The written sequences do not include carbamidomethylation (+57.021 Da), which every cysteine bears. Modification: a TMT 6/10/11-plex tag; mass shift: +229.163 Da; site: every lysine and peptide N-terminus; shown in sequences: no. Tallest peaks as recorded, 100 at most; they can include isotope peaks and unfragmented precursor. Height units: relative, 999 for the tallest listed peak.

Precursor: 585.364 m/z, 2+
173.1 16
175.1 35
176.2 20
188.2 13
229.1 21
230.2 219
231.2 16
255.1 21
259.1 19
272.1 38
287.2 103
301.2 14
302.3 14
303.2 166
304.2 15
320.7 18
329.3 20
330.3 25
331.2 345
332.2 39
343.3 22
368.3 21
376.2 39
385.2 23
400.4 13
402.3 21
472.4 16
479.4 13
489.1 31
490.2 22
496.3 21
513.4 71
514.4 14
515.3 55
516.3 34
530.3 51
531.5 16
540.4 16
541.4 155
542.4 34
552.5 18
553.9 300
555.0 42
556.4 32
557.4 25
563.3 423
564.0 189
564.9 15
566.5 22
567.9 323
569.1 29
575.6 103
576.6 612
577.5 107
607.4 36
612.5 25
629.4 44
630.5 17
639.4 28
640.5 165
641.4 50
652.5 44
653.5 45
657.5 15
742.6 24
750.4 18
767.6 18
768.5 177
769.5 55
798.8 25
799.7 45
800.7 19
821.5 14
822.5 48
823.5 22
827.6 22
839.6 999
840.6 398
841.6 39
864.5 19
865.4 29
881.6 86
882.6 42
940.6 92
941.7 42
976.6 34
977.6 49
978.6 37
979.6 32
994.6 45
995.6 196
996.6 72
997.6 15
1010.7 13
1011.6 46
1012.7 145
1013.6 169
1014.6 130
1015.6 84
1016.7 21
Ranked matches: {"TPLVQLNR": "99%"}
Calculated mass: 1168.7131 Da | From protein: Cysteine synthase (Synpcc7942_1466, Q31N73) | Precursor neutral mass: 1168.713 Da | Order not shown by the fragments: P2-L3
Assigned peaks: 175.1 (y1); 303.2 (a1); 331.2 (b1); 385.2 (y3-NH3); 402.3 (y3); 530.3 (y4); 531.5 (y4 isotope); 541.4 (b3); 542.4 (b3 isotope); 576.6 (precursor-H2O^2); 629.4 (y5); 630.5 (y5 isotope); 640.5 (b4); 641.4 (b4 isotope); 768.5 (b5); 769.5 (b5 isotope); 822.5 (y7-NH3); 823.5 (y7-NH3 isotope); 839.6 (y7); 840.6 (y7 isotope); 881.6 (b6); 882.6 (b6 isotope); 977.6 (b7-H2O); 995.6 (b7); 996.6 (b7 isotope)

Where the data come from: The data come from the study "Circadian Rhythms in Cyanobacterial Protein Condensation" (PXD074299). Sample: Synechococcus elongatus PCC 7942 = FACHB-805. Sample details: strain: PCC 7942; time: dusk; extract: insoluble pellet fraction. Digestion of the proteins employed trypsin. Tandem mass spectra were obtained on Orbitrap Fusion Lumos by means of CID fragmentation. Fragment tolerance: 0.5 m/z.